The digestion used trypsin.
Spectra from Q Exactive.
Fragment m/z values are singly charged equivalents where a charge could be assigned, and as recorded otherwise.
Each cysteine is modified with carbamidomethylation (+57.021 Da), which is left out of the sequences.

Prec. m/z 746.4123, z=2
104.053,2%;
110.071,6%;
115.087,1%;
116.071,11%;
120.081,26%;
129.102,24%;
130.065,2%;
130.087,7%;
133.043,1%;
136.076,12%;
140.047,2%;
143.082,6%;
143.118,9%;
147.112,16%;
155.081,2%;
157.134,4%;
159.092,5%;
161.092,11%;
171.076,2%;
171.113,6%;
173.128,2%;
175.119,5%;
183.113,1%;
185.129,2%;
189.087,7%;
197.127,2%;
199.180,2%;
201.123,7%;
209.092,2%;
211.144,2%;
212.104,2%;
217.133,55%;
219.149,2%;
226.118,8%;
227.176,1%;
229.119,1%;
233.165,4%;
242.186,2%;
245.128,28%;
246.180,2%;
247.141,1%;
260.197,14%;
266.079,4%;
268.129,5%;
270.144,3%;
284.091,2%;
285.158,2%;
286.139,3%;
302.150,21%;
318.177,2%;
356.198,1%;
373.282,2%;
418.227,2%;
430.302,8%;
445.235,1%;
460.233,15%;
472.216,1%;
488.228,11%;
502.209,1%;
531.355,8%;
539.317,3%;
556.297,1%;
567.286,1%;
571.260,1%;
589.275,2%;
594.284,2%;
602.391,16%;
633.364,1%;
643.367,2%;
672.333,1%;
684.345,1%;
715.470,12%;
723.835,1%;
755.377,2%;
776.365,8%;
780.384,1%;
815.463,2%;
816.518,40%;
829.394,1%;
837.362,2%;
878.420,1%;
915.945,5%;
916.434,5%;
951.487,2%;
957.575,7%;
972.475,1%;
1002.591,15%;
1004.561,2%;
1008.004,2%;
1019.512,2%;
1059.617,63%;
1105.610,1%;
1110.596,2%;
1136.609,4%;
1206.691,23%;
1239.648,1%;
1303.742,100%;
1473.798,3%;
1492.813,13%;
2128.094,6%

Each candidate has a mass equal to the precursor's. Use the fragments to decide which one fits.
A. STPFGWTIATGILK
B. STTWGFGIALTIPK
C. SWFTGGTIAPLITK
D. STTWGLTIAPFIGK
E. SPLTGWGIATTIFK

It is A, STPFGWTIATGILK. Ion matches (b and y): 14 for A, 3 for B, 1 for C, 3 for D and 1 for E.

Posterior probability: 0.99
Interpreted peaks:
* 120.081 = F immonium
* 129.102 = y1-H2O
* 130.087 = y1-NH3
* 143.118 = int(GI-CO)
* 147.112 = y1
* 157.134 = int(IA-CO)
* 159.092 = W immonium
* 161.092 = a2
* 171.076 = b2-H2O
* 171.113 = int(GI)
* 185.129 = int(IA)
* 189.087 = b2
* 199.180 = int(IL-CO)
* 217.133 = int(PF-CO)
* 227.176 = int(IL)
* 242.186 = y2-H2O
* 245.128 = int(PF)
* 260.197 = y2
* 268.129 = b3-H2O
* 286.139 = b3
* 302.150 = int(PFG)
* 373.282 = y3
* 430.302 = y4
* 472.216 = b5-H2O
* 488.228 = int(PFGW)
* 531.355 = y5
* 589.275 = int(PFGWT)
* 602.391 = y6
* 643.367 = y12-H2O^2+
* 715.470 = y7
* 816.518 = y8
* 1002.591 = y9
* 1059.617 = y10
* 1206.691 = y11
* 1303.742 = y12